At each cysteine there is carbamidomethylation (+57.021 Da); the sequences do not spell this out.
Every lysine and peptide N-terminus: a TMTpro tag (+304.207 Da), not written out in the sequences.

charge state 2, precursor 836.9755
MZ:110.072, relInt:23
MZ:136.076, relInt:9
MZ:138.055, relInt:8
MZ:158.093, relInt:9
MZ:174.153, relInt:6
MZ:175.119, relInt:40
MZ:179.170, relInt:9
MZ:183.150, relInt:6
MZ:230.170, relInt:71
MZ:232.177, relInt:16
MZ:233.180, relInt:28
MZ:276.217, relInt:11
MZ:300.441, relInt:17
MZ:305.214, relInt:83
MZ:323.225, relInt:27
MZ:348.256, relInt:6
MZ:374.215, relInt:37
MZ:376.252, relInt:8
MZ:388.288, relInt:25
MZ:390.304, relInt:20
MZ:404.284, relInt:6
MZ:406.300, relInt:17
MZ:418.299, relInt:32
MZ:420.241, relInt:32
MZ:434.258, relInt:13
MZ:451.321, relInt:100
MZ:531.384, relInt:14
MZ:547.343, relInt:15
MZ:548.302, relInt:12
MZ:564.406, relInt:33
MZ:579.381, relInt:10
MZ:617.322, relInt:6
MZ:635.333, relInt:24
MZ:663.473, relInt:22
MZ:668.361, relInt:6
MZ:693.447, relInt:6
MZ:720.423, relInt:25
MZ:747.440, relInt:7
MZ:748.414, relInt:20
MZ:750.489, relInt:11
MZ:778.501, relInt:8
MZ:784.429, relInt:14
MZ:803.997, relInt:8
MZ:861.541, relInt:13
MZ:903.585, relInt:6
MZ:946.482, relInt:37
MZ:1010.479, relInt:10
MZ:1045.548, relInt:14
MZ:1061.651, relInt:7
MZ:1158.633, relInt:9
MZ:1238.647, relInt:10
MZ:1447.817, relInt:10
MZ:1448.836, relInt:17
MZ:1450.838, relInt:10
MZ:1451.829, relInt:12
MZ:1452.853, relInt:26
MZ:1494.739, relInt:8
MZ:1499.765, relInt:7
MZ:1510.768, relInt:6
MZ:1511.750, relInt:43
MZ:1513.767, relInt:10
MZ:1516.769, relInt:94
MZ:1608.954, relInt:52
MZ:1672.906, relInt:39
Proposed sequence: DQSIM[Oxidation]DVLK, probability 99%
Modifications: oxidation on M5
Error: +0.1 ppm
Protein: E3 ubiquitin-protein ligase UBR3 (UBR3, Q6ZT12)
Residues: 369-377
Species: Homo sapiens
Precursor neutral mass: 1671.936 Da
What each peak is:
MZ:110.072, relInt:23, ann:?
MZ:136.076, relInt:9, ann:?
MZ:138.055, relInt:8, ann:?
MZ:158.093, relInt:9, ann:?
MZ:174.153, relInt:6, ann:?
MZ:175.119, relInt:40, ann:?
MZ:179.170, relInt:9, ann:?
MZ:183.150, relInt:6, ann:?
MZ:230.170, relInt:71, ann:?
MZ:232.177, relInt:16, ann:?
MZ:233.180, relInt:28, ann:?
MZ:276.217, relInt:11, ann:?
MZ:300.441, relInt:17, ann:?
MZ:305.214, relInt:83, ann:whole tag
MZ:323.225, relInt:27, ann:?
MZ:348.256, relInt:6, ann:?
MZ:374.215, relInt:37, ann:?
MZ:376.252, relInt:8, ann:?
MZ:388.288, relInt:25, ann:?
MZ:390.304, relInt:20, ann:?
MZ:404.284, relInt:6, ann:?
MZ:406.300, relInt:17, ann:?
MZ:418.299, relInt:32, ann:?
MZ:420.241, relInt:32, ann:b1
MZ:434.258, relInt:13, ann:?
MZ:451.321, relInt:100, ann:y1
MZ:531.384, relInt:14, ann:?
MZ:547.343, relInt:15, ann:?
MZ:548.302, relInt:12, ann:b2
MZ:564.406, relInt:33, ann:y2
MZ:579.381, relInt:10, ann:?
MZ:617.322, relInt:6, ann:b3-H2O
MZ:635.333, relInt:24, ann:b3
MZ:663.473, relInt:22, ann:y3
MZ:668.361, relInt:6, ann:?
MZ:693.447, relInt:6, ann:?
MZ:720.423, relInt:25, ann:a4
MZ:747.440, relInt:7, ann:?
MZ:748.414, relInt:20, ann:b4
MZ:750.489, relInt:11, ann:?
MZ:778.501, relInt:8, ann:y4
MZ:784.429, relInt:14, ann:?
MZ:803.997, relInt:8, ann:?
MZ:861.541, relInt:13, ann:y5-CH4SO
MZ:903.585, relInt:6, ann:?
MZ:946.482, relInt:37, ann:b6-CH4SO
MZ:1010.479, relInt:10, ann:b6
MZ:1045.548, relInt:14, ann:b7-CH4SO
MZ:1061.651, relInt:7, ann:y7-CH4SO
MZ:1158.633, relInt:9, ann:b8-CH4SO
MZ:1238.647, relInt:10, ann:?
MZ:1447.817, relInt:10, ann:?
MZ:1448.836, relInt:17, ann:?
MZ:1450.838, relInt:10, ann:?
MZ:1451.829, relInt:12, ann:?
MZ:1452.853, relInt:26, ann:?
MZ:1494.739, relInt:8, ann:?
MZ:1499.765, relInt:7, ann:?
MZ:1510.768, relInt:6, ann:?
MZ:1511.750, relInt:43, ann:?
MZ:1513.767, relInt:10, ann:?
MZ:1516.769, relInt:94, ann:?
MZ:1608.954, relInt:52, ann:?
MZ:1672.906, relInt:39, ann:?

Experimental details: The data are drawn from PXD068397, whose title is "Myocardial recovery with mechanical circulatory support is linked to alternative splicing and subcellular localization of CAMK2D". Sample source (organism): Homo sapiens. Heart tissue reduced/alkylated (TCEP, chloroacetamide), SP3 Lys-C/trypsin digestion, TiO2 then Fe-NTA phosphopeptide enrichment, TMTpro labelling, high-pH reversed-phase fractionation into 12 fractions, nanoLC C18 on Q Exactive HF-X, DDA top15 HCD. Protease used: trypsin. The spectra were recorded on Q Exactive HF-X. Peaks come from MaxQuant's processed lists, in which most multiply charged fragments are given as 1+.